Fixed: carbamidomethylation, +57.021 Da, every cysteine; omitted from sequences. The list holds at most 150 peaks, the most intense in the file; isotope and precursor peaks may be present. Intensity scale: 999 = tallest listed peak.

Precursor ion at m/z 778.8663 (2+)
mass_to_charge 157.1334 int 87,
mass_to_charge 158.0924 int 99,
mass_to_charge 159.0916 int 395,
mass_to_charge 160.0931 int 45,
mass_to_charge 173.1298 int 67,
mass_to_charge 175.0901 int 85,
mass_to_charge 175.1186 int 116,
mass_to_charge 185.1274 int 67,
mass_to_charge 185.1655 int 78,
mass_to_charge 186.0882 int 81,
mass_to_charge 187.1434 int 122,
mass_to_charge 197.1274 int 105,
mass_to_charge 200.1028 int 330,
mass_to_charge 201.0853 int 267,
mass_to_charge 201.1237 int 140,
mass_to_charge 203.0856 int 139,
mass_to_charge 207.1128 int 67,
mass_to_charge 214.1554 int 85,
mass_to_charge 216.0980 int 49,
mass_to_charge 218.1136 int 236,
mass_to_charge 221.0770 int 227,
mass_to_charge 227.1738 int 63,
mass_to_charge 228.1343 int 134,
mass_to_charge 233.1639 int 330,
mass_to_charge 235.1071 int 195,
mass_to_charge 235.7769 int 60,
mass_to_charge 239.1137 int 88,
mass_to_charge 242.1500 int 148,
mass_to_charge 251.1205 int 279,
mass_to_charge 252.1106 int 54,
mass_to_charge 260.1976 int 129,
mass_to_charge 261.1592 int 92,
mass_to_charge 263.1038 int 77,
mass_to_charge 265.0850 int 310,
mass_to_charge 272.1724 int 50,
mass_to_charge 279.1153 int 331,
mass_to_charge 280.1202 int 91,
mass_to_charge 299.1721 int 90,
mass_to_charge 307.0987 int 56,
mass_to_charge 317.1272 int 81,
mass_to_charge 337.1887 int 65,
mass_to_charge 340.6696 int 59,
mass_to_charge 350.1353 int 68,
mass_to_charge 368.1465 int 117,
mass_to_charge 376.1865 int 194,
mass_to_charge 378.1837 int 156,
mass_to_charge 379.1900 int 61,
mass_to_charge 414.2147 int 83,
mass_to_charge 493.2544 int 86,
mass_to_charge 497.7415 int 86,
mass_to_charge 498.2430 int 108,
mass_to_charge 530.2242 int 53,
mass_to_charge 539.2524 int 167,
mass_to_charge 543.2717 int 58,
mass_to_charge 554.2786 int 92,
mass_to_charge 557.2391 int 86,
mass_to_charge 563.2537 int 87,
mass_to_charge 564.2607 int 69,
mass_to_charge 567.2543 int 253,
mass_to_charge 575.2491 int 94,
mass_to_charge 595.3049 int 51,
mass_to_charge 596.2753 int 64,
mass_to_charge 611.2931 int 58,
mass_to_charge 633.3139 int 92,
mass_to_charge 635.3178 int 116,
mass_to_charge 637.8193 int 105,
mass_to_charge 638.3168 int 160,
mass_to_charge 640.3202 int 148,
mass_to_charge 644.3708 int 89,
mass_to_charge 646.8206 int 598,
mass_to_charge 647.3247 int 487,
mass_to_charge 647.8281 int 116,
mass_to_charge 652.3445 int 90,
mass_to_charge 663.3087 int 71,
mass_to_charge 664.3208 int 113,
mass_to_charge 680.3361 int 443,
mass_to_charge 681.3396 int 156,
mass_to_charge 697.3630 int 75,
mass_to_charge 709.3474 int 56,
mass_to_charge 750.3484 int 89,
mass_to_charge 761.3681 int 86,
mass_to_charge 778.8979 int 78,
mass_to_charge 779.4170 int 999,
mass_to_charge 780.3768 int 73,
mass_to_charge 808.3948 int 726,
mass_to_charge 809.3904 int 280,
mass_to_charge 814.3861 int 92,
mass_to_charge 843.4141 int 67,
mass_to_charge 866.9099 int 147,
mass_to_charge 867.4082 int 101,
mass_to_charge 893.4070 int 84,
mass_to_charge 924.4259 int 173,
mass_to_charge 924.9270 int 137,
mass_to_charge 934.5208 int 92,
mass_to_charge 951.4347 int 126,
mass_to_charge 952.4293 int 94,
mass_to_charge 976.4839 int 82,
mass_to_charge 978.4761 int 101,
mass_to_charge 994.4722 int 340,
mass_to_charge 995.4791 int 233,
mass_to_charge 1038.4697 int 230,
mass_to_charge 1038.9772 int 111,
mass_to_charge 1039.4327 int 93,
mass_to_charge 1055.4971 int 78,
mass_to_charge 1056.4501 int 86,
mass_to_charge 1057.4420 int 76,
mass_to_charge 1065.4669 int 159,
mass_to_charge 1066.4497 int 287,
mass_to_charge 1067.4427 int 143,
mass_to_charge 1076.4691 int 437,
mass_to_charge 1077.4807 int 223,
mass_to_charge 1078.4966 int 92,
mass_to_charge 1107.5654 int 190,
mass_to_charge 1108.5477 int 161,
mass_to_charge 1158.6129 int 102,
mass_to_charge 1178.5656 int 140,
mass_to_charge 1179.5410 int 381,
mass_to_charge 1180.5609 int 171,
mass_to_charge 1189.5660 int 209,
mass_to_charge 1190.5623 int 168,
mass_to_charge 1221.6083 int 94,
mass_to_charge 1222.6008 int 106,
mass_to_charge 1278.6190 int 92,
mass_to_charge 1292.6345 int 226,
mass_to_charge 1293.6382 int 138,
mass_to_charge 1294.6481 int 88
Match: HTDNVIQWLNAMD (90%)
PTMs: none
Chemical formula: C67H101N19O22S
Calculated monoisotopic mass: 1555.7089 Da
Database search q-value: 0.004
Neutral mass: 1555.718 Da
Cleavage: one end was not made by the enzyme
Order not shown by the fragments: H1-T2, D3-V5, M12-D13
Peak identities: 265.0850 y2 | 563.2537 y5 | 239.1137 b2 | 567.2543 b5 | 680.3361 b6 | 340.6696 b6^2 | 808.3948 b7 | 994.4722 b8 | 497.7415 b8^2 | 1107.5654 b9 | 554.2786 b9^2 | 1221.6083 b10 | 611.2931 b10^2 | 1292.6345 b11 | 646.8206 b11^2 | 663.3087 b6-17 | 637.8193 b11-18^2 | 638.3168 b11-17^2 | 652.3445 a6 | 299.1721 internal LNA | 317.1272 internal NAM | 414.2147 internal WLN | 159.0916 immonium W | 160.0931 immonium W iso1 | 498.2430 b8^2 iso1 | 647.3247 b11^2 iso1 | 647.8281 b11^2 iso2 | 681.3396 b6 iso1 | 995.4791 b8 iso1 | 1293.6382 b11 iso1 | 1294.6481 b11 iso2

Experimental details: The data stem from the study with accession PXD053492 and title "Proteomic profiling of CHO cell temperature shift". The biological material was derived from Cricetulus griseus. Conditions of this sample: strain: CHO-K1 (monoclonal antibody producing); material: cells; medium: SFM-II; treatment: 37 °C (no shift). The proteins underwent trypsin digestion. Spectra from Orbitrap Eclipse, fragmentation method HCD.